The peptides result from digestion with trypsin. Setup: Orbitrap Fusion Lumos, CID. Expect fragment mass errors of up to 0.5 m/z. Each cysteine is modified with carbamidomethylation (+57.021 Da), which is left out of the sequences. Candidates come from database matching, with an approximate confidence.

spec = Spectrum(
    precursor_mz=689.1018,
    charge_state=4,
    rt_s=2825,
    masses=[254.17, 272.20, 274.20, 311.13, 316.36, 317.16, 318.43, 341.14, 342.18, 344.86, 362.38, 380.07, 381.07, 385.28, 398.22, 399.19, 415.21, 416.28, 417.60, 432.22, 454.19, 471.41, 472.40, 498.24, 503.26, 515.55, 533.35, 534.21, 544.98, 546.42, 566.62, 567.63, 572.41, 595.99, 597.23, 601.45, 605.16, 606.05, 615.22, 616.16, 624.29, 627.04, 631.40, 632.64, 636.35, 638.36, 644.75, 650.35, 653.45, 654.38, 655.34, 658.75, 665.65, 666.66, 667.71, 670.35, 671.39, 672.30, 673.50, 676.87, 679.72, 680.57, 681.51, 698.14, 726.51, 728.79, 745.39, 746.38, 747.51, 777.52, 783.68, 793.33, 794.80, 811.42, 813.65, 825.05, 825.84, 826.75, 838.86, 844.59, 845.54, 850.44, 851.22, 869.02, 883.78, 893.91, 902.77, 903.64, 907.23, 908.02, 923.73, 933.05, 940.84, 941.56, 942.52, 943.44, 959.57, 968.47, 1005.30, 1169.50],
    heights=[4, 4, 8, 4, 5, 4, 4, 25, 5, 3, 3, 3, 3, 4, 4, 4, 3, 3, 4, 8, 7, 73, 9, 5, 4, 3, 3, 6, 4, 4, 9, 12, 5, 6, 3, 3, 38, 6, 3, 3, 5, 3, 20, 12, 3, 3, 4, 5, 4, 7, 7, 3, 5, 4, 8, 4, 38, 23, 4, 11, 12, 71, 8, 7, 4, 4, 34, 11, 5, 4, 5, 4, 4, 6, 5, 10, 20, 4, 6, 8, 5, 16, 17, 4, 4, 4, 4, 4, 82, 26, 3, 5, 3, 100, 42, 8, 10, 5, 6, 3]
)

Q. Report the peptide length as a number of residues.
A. The peptide has 27 residues.

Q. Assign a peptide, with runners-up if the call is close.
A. RLDGPHVSAPDTLPQDLPVGGPGCAAR (prob. 0.99)

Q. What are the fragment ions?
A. 385.28 is b3, 432.22 is b8++, 471.41 is y10++, 567.63 is b16+++, 605.16 is b17+++, 631.40 is y6, 671.39 is b13-H2O++ or y7-NH3, 680.57 is b13++, 745.39 is y8, 746.38 is y8 13C, 844.59 is y9 or b8-H2O, 850.44 is b16++, 907.23 is b17++, 941.56 is y10, 942.52 is y10 13C

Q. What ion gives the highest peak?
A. m/z 941.56 is labelled y10, which refers to the last 10 residues (PVGGPGCAAR), charge 1+.

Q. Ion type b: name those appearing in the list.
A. b3, b8, b13, b16 and b17.

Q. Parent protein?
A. Peptidase M22 (L860_01580, A0A9X5LV08), residues 139 to 165; the same sequence is also encoded elsewhere (other genes: 1).

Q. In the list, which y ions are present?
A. y6, y8 and y10.